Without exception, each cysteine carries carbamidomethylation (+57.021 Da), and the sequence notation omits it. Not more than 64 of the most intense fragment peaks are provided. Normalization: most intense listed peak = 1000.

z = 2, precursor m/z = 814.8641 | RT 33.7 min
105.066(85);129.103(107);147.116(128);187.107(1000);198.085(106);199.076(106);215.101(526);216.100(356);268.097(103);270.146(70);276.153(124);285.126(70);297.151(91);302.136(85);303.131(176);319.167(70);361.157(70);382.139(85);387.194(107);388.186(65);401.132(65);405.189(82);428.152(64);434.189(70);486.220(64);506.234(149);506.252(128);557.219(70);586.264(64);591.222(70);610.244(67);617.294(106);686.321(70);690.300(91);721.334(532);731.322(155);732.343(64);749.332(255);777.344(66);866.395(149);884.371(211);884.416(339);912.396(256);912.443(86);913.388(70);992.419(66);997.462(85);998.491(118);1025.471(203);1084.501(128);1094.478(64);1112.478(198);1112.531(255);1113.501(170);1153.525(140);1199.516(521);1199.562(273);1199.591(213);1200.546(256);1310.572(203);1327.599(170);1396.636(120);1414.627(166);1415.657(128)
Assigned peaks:
y1: 147.116
y2: 276.153
y4: 506.252
y6: 749.332
y7: 912.396
y8: 1025.471
y9: 1112.531
y10: 1199.562
y11: 1327.599
y12: 1414.627
b2: 215.101
b3: 302.136
y1-H2O: 129.103
y3-H2O: 387.194
y6-H2O: 731.322
y11-NH3: 1310.572
y12-H2O: 1396.636
a2: 187.107
int. SQ: 216.100
int. SQS: 303.131
Peptide: DVSQSSIYS(fo)QTEEK
Confidence in the match: favoured, 80%
Observed mass: 1627.714 Da

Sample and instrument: Organisms in this study: Pan troglodytes and Pongo pygmaeus. Experimental condition: material: seminal plasma. The sample was digested using trypsin. Which instrument? Orbitrap Fusion.